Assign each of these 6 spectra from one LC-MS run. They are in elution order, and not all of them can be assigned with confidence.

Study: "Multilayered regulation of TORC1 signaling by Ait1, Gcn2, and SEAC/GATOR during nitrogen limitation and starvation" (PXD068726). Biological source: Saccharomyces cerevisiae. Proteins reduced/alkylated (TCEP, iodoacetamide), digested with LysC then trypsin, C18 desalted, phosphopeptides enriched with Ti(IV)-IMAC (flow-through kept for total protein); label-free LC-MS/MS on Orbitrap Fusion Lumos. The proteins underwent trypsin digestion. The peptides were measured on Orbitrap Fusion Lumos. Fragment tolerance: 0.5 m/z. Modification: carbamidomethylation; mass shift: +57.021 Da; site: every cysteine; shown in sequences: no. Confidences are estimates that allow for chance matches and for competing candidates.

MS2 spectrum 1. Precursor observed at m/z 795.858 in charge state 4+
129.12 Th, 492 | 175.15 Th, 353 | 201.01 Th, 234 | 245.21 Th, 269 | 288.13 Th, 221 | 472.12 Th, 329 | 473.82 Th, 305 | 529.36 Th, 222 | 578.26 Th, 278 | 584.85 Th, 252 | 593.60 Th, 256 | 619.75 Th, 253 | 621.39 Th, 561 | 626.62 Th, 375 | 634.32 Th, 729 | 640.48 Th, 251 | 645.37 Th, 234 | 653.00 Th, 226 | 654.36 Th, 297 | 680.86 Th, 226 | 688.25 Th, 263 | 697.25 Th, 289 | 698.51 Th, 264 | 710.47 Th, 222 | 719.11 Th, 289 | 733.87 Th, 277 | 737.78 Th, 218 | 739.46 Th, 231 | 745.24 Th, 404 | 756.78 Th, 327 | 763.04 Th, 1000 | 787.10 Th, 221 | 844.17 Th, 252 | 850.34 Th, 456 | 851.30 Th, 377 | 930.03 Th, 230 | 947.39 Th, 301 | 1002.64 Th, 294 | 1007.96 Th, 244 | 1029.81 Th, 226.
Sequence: KSSVAALS[Phospho]PFTNNHHASSGQNNSENSEER as its M+1 isotope 50%; alternatively KSS[Phospho]VAALSPFTNNHHASSGQNNSENSEER as its M+1 isotope 15%; alternatively KS[Phospho]SVAALSPFTNNHHASSGQNNSENSEER as its M+1 isotope 10%; alternatively KSSVAALSPFTNNHHASS[Phospho]GQNNSENSEER as its M+1 isotope 5%
Peak labels, taking the likeliest candidate: y1 (175.15), b12-H3PO4 2+ (593.60), y5 (634.32), b7-NH3 (640.48), b14-H3PO4 2+ (719.11), b21 3+ (739.46), y6 (763.04), y7 (850.34), b20-H3PO4 2+ or b28 3+ (1002.64)

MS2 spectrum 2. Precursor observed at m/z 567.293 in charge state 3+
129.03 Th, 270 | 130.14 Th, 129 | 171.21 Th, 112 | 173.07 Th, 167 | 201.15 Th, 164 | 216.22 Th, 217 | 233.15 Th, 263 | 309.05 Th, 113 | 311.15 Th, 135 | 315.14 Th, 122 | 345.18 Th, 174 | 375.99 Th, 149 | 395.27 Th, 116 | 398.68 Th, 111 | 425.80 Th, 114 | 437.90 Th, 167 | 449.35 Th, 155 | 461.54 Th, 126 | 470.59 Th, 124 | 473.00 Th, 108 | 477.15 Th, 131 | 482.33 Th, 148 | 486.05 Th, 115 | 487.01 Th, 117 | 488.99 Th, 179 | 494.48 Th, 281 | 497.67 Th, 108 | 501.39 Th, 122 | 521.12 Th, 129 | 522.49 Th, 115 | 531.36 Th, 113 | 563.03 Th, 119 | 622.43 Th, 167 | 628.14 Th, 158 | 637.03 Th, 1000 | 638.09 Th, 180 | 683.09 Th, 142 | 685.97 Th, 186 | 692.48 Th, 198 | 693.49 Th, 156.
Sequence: LSQPYDTLLRS[Phospho]PTK as its M+1 isotope 70%
Peak labels: a2 or y3 2+ (173.07), b2 (201.15), b3-H2O (311.15), y3 (345.18), y11-H3PO4 2+ or y10 2+ (637.03), y11 2+ (685.97)

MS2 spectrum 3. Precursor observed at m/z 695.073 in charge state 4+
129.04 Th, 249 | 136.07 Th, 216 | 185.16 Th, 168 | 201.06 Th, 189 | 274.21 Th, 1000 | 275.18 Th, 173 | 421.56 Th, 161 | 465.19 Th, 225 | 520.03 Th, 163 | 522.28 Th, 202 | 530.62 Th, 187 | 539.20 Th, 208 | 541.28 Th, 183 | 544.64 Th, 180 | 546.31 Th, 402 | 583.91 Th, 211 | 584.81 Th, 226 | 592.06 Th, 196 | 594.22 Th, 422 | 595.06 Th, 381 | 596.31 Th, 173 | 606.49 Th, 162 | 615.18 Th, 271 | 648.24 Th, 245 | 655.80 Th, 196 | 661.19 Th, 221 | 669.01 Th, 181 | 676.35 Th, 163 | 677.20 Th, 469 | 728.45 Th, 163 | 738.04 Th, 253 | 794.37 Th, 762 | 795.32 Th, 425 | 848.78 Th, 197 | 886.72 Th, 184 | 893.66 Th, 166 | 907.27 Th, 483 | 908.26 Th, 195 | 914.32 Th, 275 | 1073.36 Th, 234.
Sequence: ERDDYDLPSISSLPGSS[Phospho]SGSRTDVR as its M+1 isotope 20%; alternatively ERDDYDLPSISSLPGSSS[Phospho]GSRTDVR as its M+1 isotope 20%; alternatively ERDDYDLPSISSLPGSSSGS[Phospho]RTDVR as its M+1 isotope 20%; alternatively ERDDYDLPSISSLPGSSSGSRT[Phospho]DVR as its M+1 isotope 15%
Peak labels, taking the likeliest candidate: immonium Y (136.07), b3 2+ (201.06), y2 (274.21), b9 2+ (546.31), b5-H2O (661.19), b6 (794.37), b6 13C (795.32), y18-H3PO4 2+ or y17 2+ (886.72), b7 (907.27), b7 13C (908.26), b9-H2O (1073.36)

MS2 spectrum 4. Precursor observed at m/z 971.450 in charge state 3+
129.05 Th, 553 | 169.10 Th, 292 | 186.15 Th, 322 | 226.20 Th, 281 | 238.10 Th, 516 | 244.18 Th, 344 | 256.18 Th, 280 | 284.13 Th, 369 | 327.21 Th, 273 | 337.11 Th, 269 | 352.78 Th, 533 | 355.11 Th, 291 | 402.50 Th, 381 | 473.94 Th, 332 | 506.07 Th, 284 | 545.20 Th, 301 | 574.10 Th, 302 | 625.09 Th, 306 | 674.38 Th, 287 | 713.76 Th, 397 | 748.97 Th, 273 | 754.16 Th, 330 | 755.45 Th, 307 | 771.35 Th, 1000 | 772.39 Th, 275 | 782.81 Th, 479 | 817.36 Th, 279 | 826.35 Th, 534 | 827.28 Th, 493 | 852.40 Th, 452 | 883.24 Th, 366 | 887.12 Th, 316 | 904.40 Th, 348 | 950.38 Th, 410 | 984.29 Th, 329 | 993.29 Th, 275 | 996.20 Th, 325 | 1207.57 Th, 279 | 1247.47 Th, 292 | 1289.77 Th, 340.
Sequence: GQSDST[Phospho]IYNTLPQHGNFTVPEFNHK as its M+1 isotope 30%; alternatively GQSDS[Phospho]TIYNTLPQHGNFTVPEFNHK as its M+1 isotope 20%; alternatively GQSDSTIYNT[Phospho]LPQHGNFTVPEFNHK as its M+1 isotope 20%; alternatively GQS[Phospho]DSTIYNTLPQHGNFTVPEFNHK as its M+1 isotope 10%
Peak labels, taking the likeliest candidate: y1-H2O (129.05), b2-NH3 (169.10), b2 (186.15), b3-NH3 (256.18), y2 (284.13), y4 (545.20), y5 (674.38), y12 2+ (713.76), y6 (771.35), y6 13C (772.39), y14-H2O 2+ (817.36), y14 2+ (826.35), y15 2+ (883.24), y11 (1289.77)

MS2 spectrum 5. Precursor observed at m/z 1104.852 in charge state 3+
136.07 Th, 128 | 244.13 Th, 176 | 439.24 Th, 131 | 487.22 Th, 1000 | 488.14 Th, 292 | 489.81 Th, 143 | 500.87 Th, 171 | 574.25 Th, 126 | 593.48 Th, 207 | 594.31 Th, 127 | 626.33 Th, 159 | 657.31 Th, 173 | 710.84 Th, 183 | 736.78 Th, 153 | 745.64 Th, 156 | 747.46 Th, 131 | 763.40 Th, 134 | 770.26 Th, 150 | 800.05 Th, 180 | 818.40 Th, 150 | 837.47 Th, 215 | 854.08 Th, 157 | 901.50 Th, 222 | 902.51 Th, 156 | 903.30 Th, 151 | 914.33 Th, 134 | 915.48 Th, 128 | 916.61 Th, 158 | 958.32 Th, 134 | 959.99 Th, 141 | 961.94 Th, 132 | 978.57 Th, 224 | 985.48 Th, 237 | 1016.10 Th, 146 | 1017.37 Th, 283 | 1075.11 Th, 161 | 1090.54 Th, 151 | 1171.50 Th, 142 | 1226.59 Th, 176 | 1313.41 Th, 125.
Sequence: GASPS[Phospho]PIIISGSSSTSPSGPSSSSTNPM[Oxidation]GIPTNR as its M+1 isotope 15%; alternatively GAS[Phospho]PSPIIISGSSSTSPSGPSSSSTNPM[Oxidation]GIPTNR as its M+1 isotope 10%; alternatively GASPSPIIISGSSSTSPSGPSSSST[Phospho]NPM[Oxidation]GIPTNR as its M+1 isotope 5%; alternatively GASPSPIIISGSSSTSPSGPSSSS[Phospho]TNPM[Oxidation]GIPTNR as its M+1 isotope 5%
Peak labels, taking the likeliest candidate: y4 2+ (244.13), y4 (487.22), y4 13C (488.14), y6 (657.31), b9-H3PO4 (818.40), y8 (901.50), y8 13C (902.51), b9 (916.61), b10-H2O (985.48)

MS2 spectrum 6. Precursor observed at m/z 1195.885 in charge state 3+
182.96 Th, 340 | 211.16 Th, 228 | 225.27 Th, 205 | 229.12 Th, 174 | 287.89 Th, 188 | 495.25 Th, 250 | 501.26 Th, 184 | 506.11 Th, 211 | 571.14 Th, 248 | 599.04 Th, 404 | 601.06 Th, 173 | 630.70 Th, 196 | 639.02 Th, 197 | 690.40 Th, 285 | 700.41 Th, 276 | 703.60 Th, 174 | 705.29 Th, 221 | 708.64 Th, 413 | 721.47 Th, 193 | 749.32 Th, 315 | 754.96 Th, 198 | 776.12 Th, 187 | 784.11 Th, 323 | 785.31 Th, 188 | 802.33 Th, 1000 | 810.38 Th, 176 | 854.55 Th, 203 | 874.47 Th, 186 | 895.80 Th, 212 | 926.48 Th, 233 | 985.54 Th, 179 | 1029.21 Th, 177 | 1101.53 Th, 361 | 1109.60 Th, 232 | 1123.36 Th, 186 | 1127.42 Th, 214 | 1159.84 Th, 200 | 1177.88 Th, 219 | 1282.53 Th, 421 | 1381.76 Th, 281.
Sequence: ENADRNGSVIEDLPLYGTSINQQST[Phospho]PGDVDDGK as its M+1 isotope 20%; alternatively ENADRNGS[Phospho]VIEDLPLYGTSINQQSTPGDVDDGK as its M+1 isotope 15%; alternatively ENADRNGSVIEDLPLYGTSINQQS[Phospho]TPGDVDDGK as its M+1 isotope 15%; alternatively ENADRNGSVIEDLPLYGTS[Phospho]INQQSTPGDVDDGK as its M+1 isotope 10%
Peak labels, taking the likeliest candidate: b6 (700.41), y7 (705.29), y8 (802.33), b9-NH3 (926.48), b12-H2O (1282.53)